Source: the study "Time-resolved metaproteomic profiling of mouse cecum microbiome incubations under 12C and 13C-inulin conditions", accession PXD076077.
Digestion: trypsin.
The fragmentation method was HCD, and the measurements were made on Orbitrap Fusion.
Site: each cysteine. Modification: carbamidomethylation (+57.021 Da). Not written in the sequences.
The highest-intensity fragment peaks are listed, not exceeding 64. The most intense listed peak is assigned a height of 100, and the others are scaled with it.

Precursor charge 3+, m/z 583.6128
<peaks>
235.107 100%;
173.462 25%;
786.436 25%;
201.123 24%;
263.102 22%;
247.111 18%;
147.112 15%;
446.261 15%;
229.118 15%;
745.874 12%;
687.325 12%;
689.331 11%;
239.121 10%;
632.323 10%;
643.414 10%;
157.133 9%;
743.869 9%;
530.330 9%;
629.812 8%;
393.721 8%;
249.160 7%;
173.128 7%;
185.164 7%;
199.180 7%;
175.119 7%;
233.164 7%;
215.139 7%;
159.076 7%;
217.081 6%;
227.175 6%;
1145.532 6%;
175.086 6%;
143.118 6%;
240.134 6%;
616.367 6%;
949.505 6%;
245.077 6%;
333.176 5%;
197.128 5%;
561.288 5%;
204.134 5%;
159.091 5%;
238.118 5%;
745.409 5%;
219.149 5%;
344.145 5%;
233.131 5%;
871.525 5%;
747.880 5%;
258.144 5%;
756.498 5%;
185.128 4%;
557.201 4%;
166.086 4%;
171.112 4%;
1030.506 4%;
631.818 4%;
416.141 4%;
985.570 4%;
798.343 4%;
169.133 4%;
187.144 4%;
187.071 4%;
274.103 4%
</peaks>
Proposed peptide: DFLDLDEDPKDLGEK [very strong]
Share of listed intensity explained: 41%; Bond coverage: 10 of 14; Observed mass: 1747.817 Da; Stretches of unproven order: D1-F2, E7-D8, P9-K10, G13-E14
Fragment assignments: {"147.112": "y1", "235.107": "a2", "258.144": "y2-18", "263.102": "b2", "333.176": "y3", "344.145": "internal DLD", "393.721": "y7^2", "446.261": "y4", "561.288": "y5", "629.812": "y11^2", "687.325": "y12^2", "743.869": "y13^2", "786.436": "y7", "1030.506": "y9", "1145.532": "y10"}